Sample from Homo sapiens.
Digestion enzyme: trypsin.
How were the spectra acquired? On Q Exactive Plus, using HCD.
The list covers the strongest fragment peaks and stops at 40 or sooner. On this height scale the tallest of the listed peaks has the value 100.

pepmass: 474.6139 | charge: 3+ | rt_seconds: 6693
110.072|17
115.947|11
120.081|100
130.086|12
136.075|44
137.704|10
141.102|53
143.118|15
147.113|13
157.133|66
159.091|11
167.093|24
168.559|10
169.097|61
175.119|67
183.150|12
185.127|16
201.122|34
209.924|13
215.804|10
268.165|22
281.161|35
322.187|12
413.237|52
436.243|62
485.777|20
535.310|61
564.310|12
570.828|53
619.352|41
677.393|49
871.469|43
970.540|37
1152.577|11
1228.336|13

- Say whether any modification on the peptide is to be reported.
  Yes, list carbamidomethylation on H7.

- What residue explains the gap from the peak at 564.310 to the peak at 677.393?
  The separation is 113.083, consistent with leucine or isoleucine (L/I) at residue mass 113.084.

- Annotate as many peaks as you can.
  175.119 y1 +R, 322.187 y2 +F, 564.310 y4 +EL, 677.393 y5 +I, 871.469 y6 +H[Carbamidomethyl], 436.243 y6^2, 970.540 y7 +V, 485.777 y7^2, 535.310 y8^2 +V, 570.828 y9^2 +A, 619.352 y10^2 +P, 413.237 y10^3, 185.127 b2 +IA, 157.133 a2, 141.102 int AP-28, 169.097 int AP, 268.165 int PAV, 110.072 imm. H, 120.081 imm. F

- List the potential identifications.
  IAPAVVH[Carbamidomethyl]IELFR
Match probability: 0.90